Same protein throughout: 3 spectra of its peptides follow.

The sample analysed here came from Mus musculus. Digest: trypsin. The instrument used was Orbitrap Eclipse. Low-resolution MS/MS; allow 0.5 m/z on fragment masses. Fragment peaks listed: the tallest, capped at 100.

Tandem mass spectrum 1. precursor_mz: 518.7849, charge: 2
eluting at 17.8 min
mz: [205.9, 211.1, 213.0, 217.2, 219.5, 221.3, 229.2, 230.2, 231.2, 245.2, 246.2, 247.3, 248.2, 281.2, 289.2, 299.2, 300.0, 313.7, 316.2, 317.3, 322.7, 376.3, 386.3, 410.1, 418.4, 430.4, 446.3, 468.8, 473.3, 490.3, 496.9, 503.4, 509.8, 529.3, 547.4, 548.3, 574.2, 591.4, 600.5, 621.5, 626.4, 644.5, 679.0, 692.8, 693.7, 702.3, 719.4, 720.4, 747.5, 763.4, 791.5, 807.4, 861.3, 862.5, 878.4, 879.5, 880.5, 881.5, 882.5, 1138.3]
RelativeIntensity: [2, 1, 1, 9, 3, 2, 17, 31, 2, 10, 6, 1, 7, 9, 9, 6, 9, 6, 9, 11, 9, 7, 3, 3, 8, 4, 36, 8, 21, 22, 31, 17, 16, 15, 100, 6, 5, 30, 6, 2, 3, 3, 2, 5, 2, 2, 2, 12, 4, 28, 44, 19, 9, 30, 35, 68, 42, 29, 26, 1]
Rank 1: [TMT6plex]-SETPFAR
Assignment confidence: firm
Fragment matches:
y2-NH3: 229.2
a1: 289.2
b1: 317.3
y3-NH3: 376.3
a2: 418.4
b2: 446.3
y4-NH3: 473.3
y4: 490.3
precursor-H2O^2+: 509.8
b3-H2O: 529.3
b3: 547.4
b3 isotope: 548.3
y5: 591.4
b4-H2O: 626.4
b4: 644.5
y6-H2O: 702.3
y6: 720.4
a5: 763.4
b5: 791.5
b6: 862.5

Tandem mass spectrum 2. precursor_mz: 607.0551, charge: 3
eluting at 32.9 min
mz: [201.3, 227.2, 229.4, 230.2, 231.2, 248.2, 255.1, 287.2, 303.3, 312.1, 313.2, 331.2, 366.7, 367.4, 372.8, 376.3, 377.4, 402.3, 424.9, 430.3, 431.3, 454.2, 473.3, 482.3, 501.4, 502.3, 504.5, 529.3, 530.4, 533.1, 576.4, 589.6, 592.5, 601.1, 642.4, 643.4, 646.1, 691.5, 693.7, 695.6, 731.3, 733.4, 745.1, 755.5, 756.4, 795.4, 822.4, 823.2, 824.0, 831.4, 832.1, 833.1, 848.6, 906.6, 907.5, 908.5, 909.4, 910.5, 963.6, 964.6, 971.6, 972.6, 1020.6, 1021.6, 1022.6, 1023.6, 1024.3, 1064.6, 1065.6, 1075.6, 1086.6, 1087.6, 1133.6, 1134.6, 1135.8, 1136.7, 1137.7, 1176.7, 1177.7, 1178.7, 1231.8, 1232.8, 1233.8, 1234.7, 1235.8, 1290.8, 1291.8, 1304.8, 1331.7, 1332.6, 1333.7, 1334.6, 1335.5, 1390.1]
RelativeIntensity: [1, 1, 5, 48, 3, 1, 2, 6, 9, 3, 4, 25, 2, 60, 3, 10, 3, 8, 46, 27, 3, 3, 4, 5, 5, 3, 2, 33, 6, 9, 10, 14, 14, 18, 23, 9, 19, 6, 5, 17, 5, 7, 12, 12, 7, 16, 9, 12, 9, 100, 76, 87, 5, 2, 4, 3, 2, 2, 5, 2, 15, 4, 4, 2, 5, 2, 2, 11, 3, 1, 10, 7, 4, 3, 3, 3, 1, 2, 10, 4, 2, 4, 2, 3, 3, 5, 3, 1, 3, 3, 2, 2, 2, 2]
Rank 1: [TMT6plex]-TVVLLTDDK[TMT6plex]K[TMT6plex]
Assignment confidence: firm
Fragment matches:
a1: 303.3
b1: 331.2
y2^2+: 367.4
y1: 376.3
y1 isotope: 377.4
a2: 402.3
y3^2+: 424.9
b2: 430.3
b2 isotope: 431.3
y4^2+: 482.3
a3: 501.4
b3: 529.3
b3 isotope: 530.4
y5^2+: 533.1
y6^2+: 589.6
precursor-H2O^3+: 601.1
b4: 642.4
b4 isotope: 643.4
y7^2+: 646.1
y8^2+: 695.6
y2: 733.4
y9^2+: 745.1
b5: 755.5
b5 isotope: 756.4
y3: 848.6
y4: 963.6
y4 isotope: 964.6
b7: 971.6
b7 isotope: 972.6
y5: 1064.6
y5 isotope: 1065.6
b8: 1086.6
b8 isotope: 1087.6
y6: 1177.7
y6 isotope: 1178.7
y7: 1290.8
y7 isotope: 1291.8

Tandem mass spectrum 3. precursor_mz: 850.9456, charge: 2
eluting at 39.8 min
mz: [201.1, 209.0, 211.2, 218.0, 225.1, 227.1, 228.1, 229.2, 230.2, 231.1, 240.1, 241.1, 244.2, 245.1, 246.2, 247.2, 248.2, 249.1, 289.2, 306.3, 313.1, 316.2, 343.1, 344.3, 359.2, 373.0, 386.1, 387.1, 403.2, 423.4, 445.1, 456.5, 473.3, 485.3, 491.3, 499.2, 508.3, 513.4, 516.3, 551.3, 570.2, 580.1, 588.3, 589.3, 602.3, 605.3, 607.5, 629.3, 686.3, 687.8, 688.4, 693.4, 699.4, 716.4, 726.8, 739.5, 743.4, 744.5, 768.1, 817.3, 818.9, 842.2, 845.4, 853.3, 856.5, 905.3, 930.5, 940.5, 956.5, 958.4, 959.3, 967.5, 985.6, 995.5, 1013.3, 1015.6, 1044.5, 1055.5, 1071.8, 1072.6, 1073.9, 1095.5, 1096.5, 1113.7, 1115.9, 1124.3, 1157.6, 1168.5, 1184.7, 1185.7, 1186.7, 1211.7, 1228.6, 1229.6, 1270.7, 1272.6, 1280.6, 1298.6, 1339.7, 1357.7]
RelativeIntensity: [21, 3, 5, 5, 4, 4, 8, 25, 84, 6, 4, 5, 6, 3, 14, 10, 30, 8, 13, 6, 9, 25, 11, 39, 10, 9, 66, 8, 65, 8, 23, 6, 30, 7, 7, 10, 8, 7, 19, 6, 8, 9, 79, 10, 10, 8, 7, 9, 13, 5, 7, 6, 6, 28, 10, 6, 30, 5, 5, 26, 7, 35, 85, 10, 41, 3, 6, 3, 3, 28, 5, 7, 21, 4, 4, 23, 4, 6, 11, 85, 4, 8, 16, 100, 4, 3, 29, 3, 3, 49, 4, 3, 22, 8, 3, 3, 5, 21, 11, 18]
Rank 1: [TMT6plex]-NEDQEIGGIIPMR
Assignment confidence: firm
Fragment matches:
y2-NH3: 289.2
y2: 306.3
a1: 316.2
b1: 344.3
y3: 403.2
a2: 445.1
b2: 473.3
y4: 516.3
b3-H2O: 570.2
b3: 588.3
b3 isotope: 589.3
y5: 629.3
y6: 686.3
a4: 688.4
b4-NH3: 699.4
b4: 716.4
y7: 743.4
y7 isotope: 744.5
a5: 817.3
precursor-H2O^2+: 842.2
b5: 845.4
y8: 856.5
a6: 930.5
b6-H2O: 940.5
b6: 958.4
b6 isotope: 959.3
y9-H2O: 967.5
y9: 985.6
b7: 1015.6
a8: 1044.5
b8-NH3: 1055.5
b8: 1072.6
y10-NH3: 1096.5
y10: 1113.7
a9: 1157.6
b9-NH3: 1168.5
b9: 1185.7
b9 isotope: 1186.7
y11-NH3: 1211.7
y11: 1228.6
y11 isotope: 1229.6
a10: 1270.7
b10-H2O: 1280.6
b10: 1298.6
y12-H2O: 1339.7
y12: 1357.7

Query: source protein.
Mucin-2 (Muc2, Q80Z19).